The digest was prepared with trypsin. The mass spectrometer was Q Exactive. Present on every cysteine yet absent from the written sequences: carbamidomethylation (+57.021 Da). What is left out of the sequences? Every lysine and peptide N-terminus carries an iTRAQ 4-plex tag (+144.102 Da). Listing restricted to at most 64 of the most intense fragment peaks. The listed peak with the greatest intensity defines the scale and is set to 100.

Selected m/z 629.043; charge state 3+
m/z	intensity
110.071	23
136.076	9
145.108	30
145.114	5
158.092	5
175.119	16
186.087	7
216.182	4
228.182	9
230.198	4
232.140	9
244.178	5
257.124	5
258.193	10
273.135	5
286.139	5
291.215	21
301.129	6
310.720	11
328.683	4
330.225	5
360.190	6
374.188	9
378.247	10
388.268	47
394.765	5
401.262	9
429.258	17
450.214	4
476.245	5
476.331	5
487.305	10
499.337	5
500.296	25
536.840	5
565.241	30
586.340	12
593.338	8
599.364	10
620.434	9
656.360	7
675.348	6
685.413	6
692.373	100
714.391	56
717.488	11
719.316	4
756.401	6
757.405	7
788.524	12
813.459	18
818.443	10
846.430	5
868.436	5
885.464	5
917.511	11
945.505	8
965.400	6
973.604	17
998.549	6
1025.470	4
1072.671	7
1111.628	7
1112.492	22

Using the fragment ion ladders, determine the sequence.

At charge 3+, a precursor m/z of 629.043 gives a neutral mass of 1884.107 Da.

y series read C-terminus first; origin at water plus a proton (19.018):
y1 291.215: +272.197 = K(+144.10)
y2 388.268: +97.053 = P
y4 717.488: +329.220 = a mass that would fit G + K(+144.10)
y5 788.524: +71.036 = A
y7 973.604: +185.080 = a mass that would fit A + N, or G + Q
y8 1072.671: +99.067 = V
Between the last y ion and the whole peptide (MH+): 812.44 = residues left unassigned

From the N-terminus, the b series, with one proton (1.007) as its origin:
b1 244.178: +243.171 = V with the terminal +144.10
b3 429.258: +185.080 = a mass that would fit A + N, or G + Q
b4 500.296: +71.038 = A
b5 599.364: +99.068 = V
b6 714.391: +115.027 = D
b7 813.459: +99.068 = V

Result: V<185.080>AVDVV<185.080>A<329.220>PK, incomplete where a mass is shown.

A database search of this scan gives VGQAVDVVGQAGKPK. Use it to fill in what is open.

The gap of 185.080 is GQ, calculated 185.080.
The gap of 185.080 is GQ, calculated 185.080.
The gap of 329.220 is GK(+144.10), calculated 329.218.
The peptide's calculated mass is 1884.116 Da.

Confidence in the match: confident, 99%
Peak labels: b6 (714.391); y2 (388.268); intact tag (145.108); b4 (500.296); y1 (291.215); b7 (813.459); y7 (973.604); b3 (429.258); y5 (788.524); y4 (717.488); b5 (599.364); y7(2+) (487.305); a3 (401.262); y8 (1072.671); y8(2+) (536.840); internal-GQA (257.124); b1 (244.178); internal-AVD (286.139); y5(2+) (394.765); a1 (216.182)